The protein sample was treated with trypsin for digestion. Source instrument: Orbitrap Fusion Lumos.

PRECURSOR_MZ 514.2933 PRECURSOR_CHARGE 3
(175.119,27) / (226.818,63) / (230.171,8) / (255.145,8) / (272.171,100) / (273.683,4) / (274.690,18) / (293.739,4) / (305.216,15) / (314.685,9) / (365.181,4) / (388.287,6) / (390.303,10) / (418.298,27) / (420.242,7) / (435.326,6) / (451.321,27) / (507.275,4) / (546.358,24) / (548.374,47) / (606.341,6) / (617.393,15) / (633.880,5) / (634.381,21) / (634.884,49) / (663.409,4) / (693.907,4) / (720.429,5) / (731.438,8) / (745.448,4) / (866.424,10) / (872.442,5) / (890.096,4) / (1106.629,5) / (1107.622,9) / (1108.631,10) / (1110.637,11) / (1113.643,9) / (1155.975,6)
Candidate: (tmtpro)-IQANM(ox)DPK(tmtpro)
Match probability: 0.99
Mods: a TMTpro tag on the N-terminus, oxidation on M5 and a TMTpro tag on K8 | Formula: C54[13C]14H115N13[15N]4O20S | Theoretical neutral mass: 1539.8576 Da
Fragment matches:
y2++: 274.690
whole tag: 305.216
a1: 390.303
b1: 418.298
y1: 451.321
b2: 546.358
y2: 548.374
b3: 617.393
b4: 731.438